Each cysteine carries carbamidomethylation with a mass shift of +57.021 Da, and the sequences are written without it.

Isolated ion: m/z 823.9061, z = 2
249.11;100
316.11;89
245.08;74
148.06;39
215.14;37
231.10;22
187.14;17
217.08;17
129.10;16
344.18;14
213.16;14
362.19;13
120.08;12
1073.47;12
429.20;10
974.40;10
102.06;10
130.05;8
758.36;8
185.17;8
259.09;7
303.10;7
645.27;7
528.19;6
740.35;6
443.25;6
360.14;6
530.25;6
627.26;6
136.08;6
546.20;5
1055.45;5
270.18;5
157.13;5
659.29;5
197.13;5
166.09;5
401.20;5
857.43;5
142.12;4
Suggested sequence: DEAITEEEGVLVLTE
How sure: 0.99
Calculated monoisotopic mass: 1645.7934 Da; Precursor error: +2.6 ppm; Measured neutral mass: 1645.798 Da; Residues whose order the peaks leave open: D1-E2, E7-G9, L11-V12
Identified fragments:
immonium E	102.06
y1-H2O	130.05
y1	148.06
int VL-CO	185.17
int IT-CO	187.14
int IT-H2O	197.13
int VL	213.16
int IT	215.14
a2	217.08
y2-H2O	231.10
b2	245.08
y2	249.11
int EE	259.09
int GVL	270.18
b3	316.11
y3-H2O	344.18
int TEE	360.14
y3	362.19
a4	401.20
b4	429.20
y4-H2O	443.25
b5	530.25
b6	659.29
b9	974.40
b10-H2O	1055.45
b10	1073.47

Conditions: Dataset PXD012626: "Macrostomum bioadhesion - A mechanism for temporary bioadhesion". In terms of species, the sample is from Macrostomum lignano. Conditions of this sample: strain: DV1; material: tail tissue; extract: deglycosylated. Enzyme used for proteolysis: Lys-N. Mass spectrometer: Q Exactive. Fragmentation method: HCD.